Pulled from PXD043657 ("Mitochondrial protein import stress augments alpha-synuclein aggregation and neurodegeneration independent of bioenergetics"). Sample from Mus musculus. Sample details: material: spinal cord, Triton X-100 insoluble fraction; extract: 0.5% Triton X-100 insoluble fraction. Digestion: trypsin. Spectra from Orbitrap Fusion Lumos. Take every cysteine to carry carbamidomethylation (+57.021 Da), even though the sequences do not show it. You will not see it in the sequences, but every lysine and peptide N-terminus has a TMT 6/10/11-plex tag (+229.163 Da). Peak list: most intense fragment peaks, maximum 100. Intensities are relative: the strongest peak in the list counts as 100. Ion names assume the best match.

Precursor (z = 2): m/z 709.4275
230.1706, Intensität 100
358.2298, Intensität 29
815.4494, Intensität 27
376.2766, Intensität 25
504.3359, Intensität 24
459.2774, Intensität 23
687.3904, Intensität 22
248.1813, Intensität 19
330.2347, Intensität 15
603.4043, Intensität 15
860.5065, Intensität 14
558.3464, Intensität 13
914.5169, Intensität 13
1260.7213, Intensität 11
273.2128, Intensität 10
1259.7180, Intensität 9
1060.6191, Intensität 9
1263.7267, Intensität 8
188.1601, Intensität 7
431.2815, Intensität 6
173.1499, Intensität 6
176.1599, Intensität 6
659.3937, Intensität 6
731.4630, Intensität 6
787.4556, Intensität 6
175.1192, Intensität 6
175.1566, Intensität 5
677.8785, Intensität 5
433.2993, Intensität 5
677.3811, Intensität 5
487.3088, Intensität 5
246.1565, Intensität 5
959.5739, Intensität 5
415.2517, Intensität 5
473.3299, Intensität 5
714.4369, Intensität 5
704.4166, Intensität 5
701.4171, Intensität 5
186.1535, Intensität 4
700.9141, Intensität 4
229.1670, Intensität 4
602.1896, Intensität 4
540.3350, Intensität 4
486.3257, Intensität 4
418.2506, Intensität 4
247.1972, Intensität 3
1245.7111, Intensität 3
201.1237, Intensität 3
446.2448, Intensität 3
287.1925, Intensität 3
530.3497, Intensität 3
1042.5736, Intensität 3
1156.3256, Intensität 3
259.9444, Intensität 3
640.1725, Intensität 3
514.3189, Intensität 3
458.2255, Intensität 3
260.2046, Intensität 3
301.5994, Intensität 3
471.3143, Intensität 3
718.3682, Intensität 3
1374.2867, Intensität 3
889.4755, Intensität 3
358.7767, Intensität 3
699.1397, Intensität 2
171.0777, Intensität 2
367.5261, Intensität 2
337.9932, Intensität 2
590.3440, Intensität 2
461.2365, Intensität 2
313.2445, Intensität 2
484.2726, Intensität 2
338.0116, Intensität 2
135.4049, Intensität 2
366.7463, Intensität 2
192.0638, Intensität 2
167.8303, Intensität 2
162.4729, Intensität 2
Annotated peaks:
y1 +K: 376.2766
y2 +Q: 504.3359
y3 +V: 603.4043
y4 +Q: 731.4630
y5 +E: 860.5065
y6 +V: 959.5739
y7 +T: 1060.6191
b1 +Q: 358.2298
b2 +T: 459.2774
b3 +V: 558.3464
b4 +E: 687.3904
b5 +Q: 815.4494
b6 +V: 914.5169
b7 +Q: 1042.5736
y2-H2O: 486.3257
y2-NH3: 487.3088
y4-NH3: 714.4369
b3-H2O: 540.3350
a1: 330.2347
a2: 431.2815
a3: 530.3497
a4: 659.3937
a5: 787.4556
precursor-NH3++: 700.9141
internal TV: 201.1237
internal TVEQ: 458.2255
tag ion: 230.1706
precursor-NH3++ iso1: 701.4171
Proposed sequence: QTVEQVQK
ID confidence: 99%
Mods: only the fixed ones
Calculated mass: 1416.8342 Da
Precursor error: +4.4 ppm
Explained intensity: 65%
Backbone bonds with an ion: 7 of 7
Species: Mus musculus